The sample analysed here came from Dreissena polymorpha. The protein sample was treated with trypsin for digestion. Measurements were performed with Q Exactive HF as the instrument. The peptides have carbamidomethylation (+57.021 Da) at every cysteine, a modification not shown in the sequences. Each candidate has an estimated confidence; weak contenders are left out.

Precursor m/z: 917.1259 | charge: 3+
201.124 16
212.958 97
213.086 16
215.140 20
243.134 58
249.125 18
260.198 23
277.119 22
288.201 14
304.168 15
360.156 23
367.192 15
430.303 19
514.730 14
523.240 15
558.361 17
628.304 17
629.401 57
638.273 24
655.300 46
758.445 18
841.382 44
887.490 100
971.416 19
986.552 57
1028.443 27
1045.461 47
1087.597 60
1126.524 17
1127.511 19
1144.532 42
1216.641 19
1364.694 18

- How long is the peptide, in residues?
  23 amino acid residues.

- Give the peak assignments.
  {"887.490": "y8", "1087.597": "y10", "243.134": "int(LE)", "629.401": "y6", "986.552": "y9", "1045.461": "b8", "655.300": "b5", "841.382": "b6", "1144.532": "b9", "1028.443": "b8-NH3", "638.273": "b5-NH3", "260.198": "y2", "277.119": "int(EF)", "215.140": "int(LE-CO)", "430.303": "y4", "1216.641": "y11", "1127.511": "b9-NH3", "971.416": "b7-NH3", "249.125": "int(EF-CO)", "758.445": "y7", "1126.524": "b9-H2O", "558.361": "y5", "201.124": "int(TV)", "523.240": "b8 2+", "304.168": "int(FGV)", "514.730": "b8-NH3 2+"}

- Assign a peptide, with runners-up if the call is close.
  1) QHNFQWFGVLEFETVEEAQAVLK (high)

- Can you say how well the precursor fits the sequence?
  The m/z calculates to 917.1255, so the error is +0.4 ppm.

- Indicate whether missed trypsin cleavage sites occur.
  None present.